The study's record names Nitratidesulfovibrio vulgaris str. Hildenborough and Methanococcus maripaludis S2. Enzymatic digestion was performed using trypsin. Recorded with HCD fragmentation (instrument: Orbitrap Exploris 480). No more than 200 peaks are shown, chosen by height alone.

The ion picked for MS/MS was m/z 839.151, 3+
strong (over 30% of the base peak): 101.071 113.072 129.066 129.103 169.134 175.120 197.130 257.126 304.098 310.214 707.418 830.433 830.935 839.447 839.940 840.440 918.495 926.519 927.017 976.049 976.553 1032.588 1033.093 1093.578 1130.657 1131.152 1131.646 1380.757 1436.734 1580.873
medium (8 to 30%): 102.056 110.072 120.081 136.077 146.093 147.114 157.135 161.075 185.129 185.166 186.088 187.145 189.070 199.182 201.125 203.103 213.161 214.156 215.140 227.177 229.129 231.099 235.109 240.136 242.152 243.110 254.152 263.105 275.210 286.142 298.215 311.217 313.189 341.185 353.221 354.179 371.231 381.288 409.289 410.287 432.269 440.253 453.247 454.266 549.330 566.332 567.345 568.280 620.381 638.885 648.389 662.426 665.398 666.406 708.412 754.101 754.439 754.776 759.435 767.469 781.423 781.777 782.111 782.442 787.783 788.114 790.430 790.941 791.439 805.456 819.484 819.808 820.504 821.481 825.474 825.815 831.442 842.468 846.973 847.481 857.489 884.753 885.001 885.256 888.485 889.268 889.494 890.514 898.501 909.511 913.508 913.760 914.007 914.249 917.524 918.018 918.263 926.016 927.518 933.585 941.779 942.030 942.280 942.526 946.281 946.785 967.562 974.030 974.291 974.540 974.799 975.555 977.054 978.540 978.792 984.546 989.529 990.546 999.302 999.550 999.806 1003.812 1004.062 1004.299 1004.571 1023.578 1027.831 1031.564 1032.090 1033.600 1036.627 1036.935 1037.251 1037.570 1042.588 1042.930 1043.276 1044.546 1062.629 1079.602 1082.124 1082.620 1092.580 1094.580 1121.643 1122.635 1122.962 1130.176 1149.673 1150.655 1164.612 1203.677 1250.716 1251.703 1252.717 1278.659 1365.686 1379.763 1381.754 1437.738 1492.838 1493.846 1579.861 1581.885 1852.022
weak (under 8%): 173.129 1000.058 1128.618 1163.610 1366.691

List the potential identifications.
AGQPVLVGTISIETSELLSTMLKK
Assignment confidence: 90%
Runners-up: none found

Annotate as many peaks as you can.
101.071: a2, 310.214: PVL internal, 129.103: y1-H2O, 257.126: b3, 129.066: b2, 1380.757: y12 13C, 1580.873: y14 13C, 707.418: y6, 926.016: y17 2+, 1379.763: y12, 1250.716: y11, 1579.861: y14, 1032.090: y19 2+, 1581.885: y14 13C2, 820.504: y7, 1149.673: y10, 790.430: y14 2+, 1381.754: y12 13C2, 1130.176: y21 2+, 933.585: y8, 453.247: b5, 229.129: a3, 147.114: y1, 1023.578: b11, 665.398: b7, 1492.838: y13, 888.485: y16-H2O 2+, 566.332: b6, 846.973: y15 2+, 371.231: LVGT internal, 620.381: y5, 311.217: PVL internal 13C, 1493.846: y13 13C, 275.210: y2, 1121.643: y21-NH3 2+, 666.406: b7 13C, 1062.629: y9, 354.179: b4, 781.423: y14-H2O 2+, 102.056: immonium E, 847.481: y15 2+ 13C, 805.456: b9-H2O
Further peaks fit a co-eluting peptide: QIASNAGFEGSIVVER [z=2] - 175.120: y1, 242.152: b2, 313.189: b3, 759.435: y7, 1092.580: y10, 1163.610: y11